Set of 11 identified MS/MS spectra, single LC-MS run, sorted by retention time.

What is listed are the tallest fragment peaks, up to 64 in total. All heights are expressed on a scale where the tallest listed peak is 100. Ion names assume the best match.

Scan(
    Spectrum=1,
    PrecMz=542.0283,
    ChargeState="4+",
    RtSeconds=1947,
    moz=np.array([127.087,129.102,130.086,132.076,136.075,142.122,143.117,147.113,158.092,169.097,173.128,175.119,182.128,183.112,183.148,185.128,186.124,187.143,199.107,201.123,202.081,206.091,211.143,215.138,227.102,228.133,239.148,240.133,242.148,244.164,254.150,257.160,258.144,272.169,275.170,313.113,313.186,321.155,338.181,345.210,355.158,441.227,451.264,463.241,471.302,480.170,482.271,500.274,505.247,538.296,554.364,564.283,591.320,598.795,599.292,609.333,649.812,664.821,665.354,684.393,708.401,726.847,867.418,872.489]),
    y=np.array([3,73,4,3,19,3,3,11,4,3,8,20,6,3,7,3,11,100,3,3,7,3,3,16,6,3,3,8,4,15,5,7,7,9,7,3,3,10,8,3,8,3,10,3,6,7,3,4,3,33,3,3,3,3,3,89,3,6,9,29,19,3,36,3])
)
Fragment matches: y1 at 175.119, y2 at 338.181, y3 at 451.264, y4 at 538.296, y5 at 609.333, y6 at 708.401, b4 at 500.274, b8++ at 463.241, b10++ at 564.283, b12++ at 664.821, y1-NH3 at 158.092, y2-NH3 at 321.155, y5-H2O at 591.320, b2-NH3 at 227.102, b4-H2O at 482.271, b9-NH3++ at 505.247, b11-H2O++ at 598.795, b11-NH3++ at 599.292, VAS-H2O internal at 240.133, VAS internal at 258.144, QPE internal at 355.158, imm Y at 136.075
Match: KDKQPEQATTSNQVASLYR at M+1 [0.99]
Elemental formula: C91H150N28O33

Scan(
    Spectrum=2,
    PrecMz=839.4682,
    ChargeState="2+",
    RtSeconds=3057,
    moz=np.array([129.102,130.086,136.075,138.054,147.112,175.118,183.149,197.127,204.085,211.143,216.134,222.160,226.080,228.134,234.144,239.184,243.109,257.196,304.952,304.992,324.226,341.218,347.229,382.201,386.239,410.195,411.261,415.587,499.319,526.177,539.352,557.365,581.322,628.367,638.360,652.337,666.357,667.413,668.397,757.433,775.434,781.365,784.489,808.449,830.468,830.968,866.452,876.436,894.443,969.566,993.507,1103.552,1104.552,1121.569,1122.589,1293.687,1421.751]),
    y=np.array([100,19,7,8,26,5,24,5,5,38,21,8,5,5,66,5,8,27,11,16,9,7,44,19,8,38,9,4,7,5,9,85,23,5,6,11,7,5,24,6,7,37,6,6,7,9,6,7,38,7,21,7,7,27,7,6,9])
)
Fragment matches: y1 at 147.112, y2 at 234.144, y3 at 347.229, y5 at 557.365, y7 at 784.489, y12 at 1421.751, y13++ at 775.434, b2 at 257.196, b3 at 386.239, b4 at 499.319, b6 at 781.365, b7 at 894.443, b8 at 993.507, b9 at 1121.569, b11++ at 666.357, y1-H2O at 129.102, y1-NH3 at 130.086, y2-H2O at 216.134, y5-H2O at 539.352, y6-H2O at 667.413, y6-NH3 at 668.397, b2-H2O at 239.184, b7-H2O at 876.436, b9-H2O at 1103.552, b9-NH3 at 1104.552, a7 at 866.452, p-H2O++ at 830.468, p-NH3++ at 830.968, PI-CO internal at 183.149, PI internal at 211.143, VQ internal at 228.134, PII internal at 324.226, IVQ internal at 341.218, PIIS internal at 411.261
Match: KKELEEIVQPIISK with an aluminium ion in place of three protons (+23.958 Da) (unlocalised) [0.90]

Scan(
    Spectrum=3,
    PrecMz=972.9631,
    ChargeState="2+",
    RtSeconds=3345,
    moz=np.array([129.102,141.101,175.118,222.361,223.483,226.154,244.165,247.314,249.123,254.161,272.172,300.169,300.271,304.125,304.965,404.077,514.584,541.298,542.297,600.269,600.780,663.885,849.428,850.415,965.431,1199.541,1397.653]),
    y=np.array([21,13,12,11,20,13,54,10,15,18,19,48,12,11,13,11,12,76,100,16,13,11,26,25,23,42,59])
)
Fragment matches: y1 at 175.118, y8 at 965.431, y10 at 1199.541, y10++ at 600.269, y12 at 1397.653, b2 at 300.169, a2 at 272.172
Match: LWFTPTPHN(+0.98)DKEAMTR [0.90]
Elemental formula: C87H129N23O26S

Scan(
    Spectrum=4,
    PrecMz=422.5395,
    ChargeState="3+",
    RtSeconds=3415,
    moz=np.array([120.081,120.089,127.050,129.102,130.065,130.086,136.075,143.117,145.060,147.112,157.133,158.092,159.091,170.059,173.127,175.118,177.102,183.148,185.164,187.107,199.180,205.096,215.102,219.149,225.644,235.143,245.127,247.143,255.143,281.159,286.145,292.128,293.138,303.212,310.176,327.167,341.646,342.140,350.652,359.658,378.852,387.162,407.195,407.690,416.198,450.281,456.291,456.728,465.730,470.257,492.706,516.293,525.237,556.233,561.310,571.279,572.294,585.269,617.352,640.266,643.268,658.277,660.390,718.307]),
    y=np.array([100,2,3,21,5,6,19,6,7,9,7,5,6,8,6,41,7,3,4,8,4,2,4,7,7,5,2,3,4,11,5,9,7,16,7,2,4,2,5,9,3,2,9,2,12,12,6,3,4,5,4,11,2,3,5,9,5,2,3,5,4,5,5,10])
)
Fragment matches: y1 at 175.118, y2 at 303.212, y3 at 450.281, y3++ at 225.644, y5 at 718.307, y5++ at 359.658, y6++ at 416.198, y7++ at 465.730, y1-NH3 at 158.092, y4-H2O at 585.269, y4-H2O++ at 293.138, y5-H2O++ at 350.652, y6-H2O++ at 407.195, y6-NH3++ at 407.690, y7-H2O++ at 456.728, FV-CO internal at 219.149, FV internal at 247.143, imm F at 120.081
Match: STFVLDEFKR and an aluminium ion in place of three protons (+23.958 Da), position not fixed by the fragments [0.90]

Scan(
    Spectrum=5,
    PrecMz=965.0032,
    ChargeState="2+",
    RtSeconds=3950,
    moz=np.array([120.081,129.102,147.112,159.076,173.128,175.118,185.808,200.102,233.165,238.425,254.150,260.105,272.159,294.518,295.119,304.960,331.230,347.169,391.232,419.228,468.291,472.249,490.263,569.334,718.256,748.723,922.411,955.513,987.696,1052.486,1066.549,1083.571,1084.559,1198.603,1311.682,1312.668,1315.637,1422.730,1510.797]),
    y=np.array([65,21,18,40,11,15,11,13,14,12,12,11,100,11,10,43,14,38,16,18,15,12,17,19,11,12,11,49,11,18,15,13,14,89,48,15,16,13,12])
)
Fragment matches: y1 at 147.112, y3 at 331.230, y4 at 468.291, y5 at 569.334, y9 at 955.513, y10 at 1083.571, y11 at 1198.603, y12 at 1311.682, y14 at 1510.797, b2 at 159.076, b3 at 272.159, b4 at 419.228, b5 at 490.263, y1-H2O at 129.102, y10-NH3 at 1066.549, y13-NH3 at 1422.730, b3-H2O at 254.150, b5-H2O at 472.249, a4 at 391.232, AQ internal at 200.102, FAQ internal at 347.169, imm F at 120.081
Match: SALFAQIN(+0.98)QGESITHALK [0.98]
Elemental formula: C85H137N23O28

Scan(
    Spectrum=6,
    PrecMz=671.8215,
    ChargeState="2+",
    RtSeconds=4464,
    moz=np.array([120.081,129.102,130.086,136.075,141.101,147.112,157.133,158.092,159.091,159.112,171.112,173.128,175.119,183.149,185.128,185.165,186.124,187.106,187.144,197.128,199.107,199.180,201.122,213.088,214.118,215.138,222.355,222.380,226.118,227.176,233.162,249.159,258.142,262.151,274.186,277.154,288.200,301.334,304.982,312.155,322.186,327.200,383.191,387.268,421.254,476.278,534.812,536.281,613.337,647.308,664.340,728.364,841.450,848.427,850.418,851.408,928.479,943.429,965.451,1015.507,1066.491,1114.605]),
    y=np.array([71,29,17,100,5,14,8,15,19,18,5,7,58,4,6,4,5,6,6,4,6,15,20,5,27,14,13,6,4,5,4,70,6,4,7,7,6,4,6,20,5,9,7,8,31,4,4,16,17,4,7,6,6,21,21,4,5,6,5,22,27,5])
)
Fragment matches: y1 at 175.119, y2 at 322.186, y3 at 421.254, y4 at 536.281, y5 at 664.340, y6 at 850.418, y7 at 965.451, y8 at 1066.491, b2 at 277.154, y1-NH3 at 158.092, y5-NH3 at 647.308, a2 at 249.159, IT-CO internal at 187.144, IT-H2O internal at 197.128, IT internal at 215.138, imm F at 120.081, imm Y at 136.075, imm W at 159.091
Match: YITDWQN(+0.98)VFR [0.99]
Elemental formula: C63H87N15O18

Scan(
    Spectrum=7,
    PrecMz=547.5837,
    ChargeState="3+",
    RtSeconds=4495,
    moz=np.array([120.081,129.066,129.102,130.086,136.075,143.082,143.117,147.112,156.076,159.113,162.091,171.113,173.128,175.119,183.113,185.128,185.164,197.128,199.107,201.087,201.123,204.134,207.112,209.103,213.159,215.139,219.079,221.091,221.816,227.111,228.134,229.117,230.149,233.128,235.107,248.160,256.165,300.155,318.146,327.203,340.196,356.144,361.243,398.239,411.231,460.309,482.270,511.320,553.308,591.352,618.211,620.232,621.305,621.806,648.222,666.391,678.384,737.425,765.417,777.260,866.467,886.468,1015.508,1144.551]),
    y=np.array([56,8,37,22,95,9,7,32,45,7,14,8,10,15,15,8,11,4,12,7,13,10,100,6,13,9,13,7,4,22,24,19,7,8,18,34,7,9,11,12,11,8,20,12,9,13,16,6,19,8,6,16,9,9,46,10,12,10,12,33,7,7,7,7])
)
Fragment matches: y1 at 147.112, y2 at 248.160, y3 at 361.243, y4 at 460.309, y5 at 591.352, y6 at 678.384, y7 at 765.417, b2 at 235.107, b5 at 648.222, b6 at 777.260, y1-H2O at 129.102, y1-NH3 at 130.086, y2-H2O at 230.149, a2 at 207.112, a5 at 620.232, VL-CO internal at 185.164, LT-H2O internal at 197.128, EV-CO internal at 201.123, VL internal at 213.159, LT internal at 215.139, SM internal at 219.079, EV internal at 229.117, SMV internal at 318.146, imm F at 120.081, imm Y at 136.075
Match: SFYPEEVSSMVLTK with an aluminium ion in place of three protons (+23.958 Da); the site is not settled [0.90]

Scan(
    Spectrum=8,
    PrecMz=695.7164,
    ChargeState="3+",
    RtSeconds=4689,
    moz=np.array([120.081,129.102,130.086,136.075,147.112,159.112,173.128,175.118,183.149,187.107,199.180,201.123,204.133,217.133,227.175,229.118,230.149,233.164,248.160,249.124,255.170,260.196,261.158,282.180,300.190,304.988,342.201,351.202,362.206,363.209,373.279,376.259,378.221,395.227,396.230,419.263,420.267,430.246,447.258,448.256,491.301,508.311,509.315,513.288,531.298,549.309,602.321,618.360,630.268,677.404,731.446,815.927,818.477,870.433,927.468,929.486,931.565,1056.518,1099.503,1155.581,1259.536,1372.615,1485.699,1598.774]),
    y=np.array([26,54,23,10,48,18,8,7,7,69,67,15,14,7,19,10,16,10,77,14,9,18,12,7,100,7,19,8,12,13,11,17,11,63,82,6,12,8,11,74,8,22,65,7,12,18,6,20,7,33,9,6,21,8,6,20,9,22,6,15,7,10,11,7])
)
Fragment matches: y1 at 147.112, y2 at 260.196, y3 at 373.279, y16++ at 929.486, b2 at 227.175, b3 at 342.201, b13 at 1485.699, b14 at 1598.774, y1-H2O at 129.102, y1-NH3 at 130.086, a2 at 199.180
Match: IIDLIDREQGGDC(+57.02)LLLLK at M+1 [0.90]
Elemental formula: C91H158N24O29S

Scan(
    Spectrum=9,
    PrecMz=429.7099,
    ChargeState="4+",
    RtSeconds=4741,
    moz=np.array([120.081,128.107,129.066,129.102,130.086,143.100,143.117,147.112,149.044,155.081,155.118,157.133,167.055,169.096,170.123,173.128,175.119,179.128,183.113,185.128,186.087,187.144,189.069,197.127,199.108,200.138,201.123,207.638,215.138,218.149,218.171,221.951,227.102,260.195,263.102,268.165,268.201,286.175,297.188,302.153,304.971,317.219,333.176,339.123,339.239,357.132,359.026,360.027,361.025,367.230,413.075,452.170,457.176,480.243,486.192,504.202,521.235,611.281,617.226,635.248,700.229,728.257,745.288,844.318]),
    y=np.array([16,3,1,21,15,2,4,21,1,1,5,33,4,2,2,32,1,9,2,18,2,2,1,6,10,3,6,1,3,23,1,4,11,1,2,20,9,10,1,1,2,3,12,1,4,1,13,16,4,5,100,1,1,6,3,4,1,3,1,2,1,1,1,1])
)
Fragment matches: y1 at 147.112, y2 at 218.149, y3 at 357.132, y4 at 504.202, b2 at 185.128, b3 at 286.175, y1-H2O at 129.102, y1-NH3 at 130.086, y2-H2O at 200.138, y2-NH3 at 201.123, y3-H2O at 339.123, y4-H2O at 486.192, y5-H2O at 617.226, y6-H2O at 745.288, b3-H2O at 268.165, b4-H2O at 367.230, a2 at 157.133, imm F at 120.081
Match: ALTVPELTQQMFDAK, carrying an aluminium ion in place of three protons (+23.958 Da) at an undetermined site [0.90]

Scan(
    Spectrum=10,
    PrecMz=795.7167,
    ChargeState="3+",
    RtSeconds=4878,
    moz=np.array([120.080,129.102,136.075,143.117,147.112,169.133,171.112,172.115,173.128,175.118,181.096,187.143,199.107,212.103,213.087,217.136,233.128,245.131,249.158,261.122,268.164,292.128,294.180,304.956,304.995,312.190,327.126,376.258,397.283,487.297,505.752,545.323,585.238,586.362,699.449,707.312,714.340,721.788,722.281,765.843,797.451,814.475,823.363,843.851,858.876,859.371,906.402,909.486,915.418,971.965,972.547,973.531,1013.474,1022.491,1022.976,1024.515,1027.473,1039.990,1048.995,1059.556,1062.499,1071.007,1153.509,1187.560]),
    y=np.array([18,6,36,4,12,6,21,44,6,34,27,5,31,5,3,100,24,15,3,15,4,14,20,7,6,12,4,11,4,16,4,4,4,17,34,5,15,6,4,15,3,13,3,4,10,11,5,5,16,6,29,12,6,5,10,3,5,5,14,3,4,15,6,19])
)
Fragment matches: y1 at 175.118, y4 at 487.297, y5 at 586.362, y6 at 699.449, y7 at 814.475, y9 at 972.547, y14++ at 765.843, y15++ at 823.363, y16++ at 858.876, y17++ at 915.418, y18++ at 971.965, y19++ at 1022.491, y20++ at 1071.007, y20+++ at 714.340, b2 at 245.131, y7-NH3 at 797.451, y17-H2O++ at 906.402, y19-H2O++ at 1013.474, y20-NH3++ at 1062.499, a2 at 217.136, VA-CO internal at 143.117, VA internal at 171.112, PT-H2O internal at 181.096, PT internal at 199.107, AGY internal at 292.128, LPT-H2O internal at 294.180, LPT internal at 312.190, imm Y at 136.075, y16++ iso1 at 859.371
Match: MLPTIIADNAGYDSADLVAQLR plus a calcium ion in place of two protons (+37.947 Da), site not determined [0.90]

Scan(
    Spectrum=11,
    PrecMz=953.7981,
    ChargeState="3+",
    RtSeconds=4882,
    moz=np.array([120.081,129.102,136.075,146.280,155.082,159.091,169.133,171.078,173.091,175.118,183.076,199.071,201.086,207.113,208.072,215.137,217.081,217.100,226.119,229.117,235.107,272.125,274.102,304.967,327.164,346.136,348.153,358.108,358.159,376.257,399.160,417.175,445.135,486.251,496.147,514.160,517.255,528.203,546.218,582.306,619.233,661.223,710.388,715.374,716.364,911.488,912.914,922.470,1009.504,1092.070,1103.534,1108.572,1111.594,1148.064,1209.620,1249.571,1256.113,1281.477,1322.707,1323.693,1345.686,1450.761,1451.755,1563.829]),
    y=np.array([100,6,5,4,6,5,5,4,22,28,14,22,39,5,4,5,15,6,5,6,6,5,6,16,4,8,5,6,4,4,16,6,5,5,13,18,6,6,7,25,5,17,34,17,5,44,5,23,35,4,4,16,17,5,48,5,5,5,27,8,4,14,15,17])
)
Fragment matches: y1 at 175.118, y4 at 582.306, y5 at 710.388, y7 at 922.470, y8 at 1009.504, y9 at 1108.572, y10 at 1209.620, y11 at 1322.707, y12 at 1450.761, y13 at 1563.829, y22++ at 1256.113, b2 at 201.086, b3 at 348.153, b2-H2O at 183.076, b4-H2O at 417.175, b5-H2O at 546.218, a2 at 173.091, SE-H2O internal at 199.071, FS-CO internal at 207.113, IT internal at 215.137, SE internal at 217.081, LD internal at 229.117, FS internal at 235.107, GDV internal at 272.125, TGD internal at 274.102, ELD internal at 358.159, imm F at 120.081, imm Y at 136.075, y12 iso1 at 1451.755
Match: EAFSELDMTGDVLQITVSPDKPYFR at M+1 [0.99]
Elemental formula: C128H196N30O42S

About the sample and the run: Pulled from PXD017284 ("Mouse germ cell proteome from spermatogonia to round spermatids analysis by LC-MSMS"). The sample comes from Mus musculus. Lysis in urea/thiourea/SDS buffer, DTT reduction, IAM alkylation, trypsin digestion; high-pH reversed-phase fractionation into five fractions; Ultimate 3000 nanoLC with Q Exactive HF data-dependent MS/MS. The sample: material: male germ cells; fraction: fraction 3. The sample was digested using trypsin. Acquisition: HCD on Q Exactive HF.